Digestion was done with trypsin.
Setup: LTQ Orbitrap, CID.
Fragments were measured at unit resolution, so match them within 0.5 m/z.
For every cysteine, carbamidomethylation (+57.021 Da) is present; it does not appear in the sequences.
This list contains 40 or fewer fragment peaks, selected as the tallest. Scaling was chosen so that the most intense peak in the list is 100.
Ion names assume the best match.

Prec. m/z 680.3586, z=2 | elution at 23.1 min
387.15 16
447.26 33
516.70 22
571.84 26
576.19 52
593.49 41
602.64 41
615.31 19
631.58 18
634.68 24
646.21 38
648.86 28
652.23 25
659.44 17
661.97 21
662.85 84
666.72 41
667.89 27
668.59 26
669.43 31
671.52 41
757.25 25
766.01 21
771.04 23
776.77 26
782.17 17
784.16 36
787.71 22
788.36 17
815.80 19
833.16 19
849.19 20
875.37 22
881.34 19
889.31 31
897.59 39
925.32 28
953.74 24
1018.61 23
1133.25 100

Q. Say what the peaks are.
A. y(4) (447.26) | y(5) +E (576.19) | y(7) +IV (788.36) | y(8) +T (889.31) | y(9) +E (1018.61) | y(10) +D (1133.25) | b(7) (784.16) | precursor-H2O^2+ (671.52)

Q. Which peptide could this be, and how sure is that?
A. {"IIDETIVEENGK": "almost certain"}

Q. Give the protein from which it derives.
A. tRNA (Adenine22-N1)-methyltransferase (C8U37_10793, A0A2T5ILM6), residues 143 to 154.

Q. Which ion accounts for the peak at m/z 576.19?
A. That peak, m/z 576.19, is y(5): the last 5 residues (EENGK), charge 1+.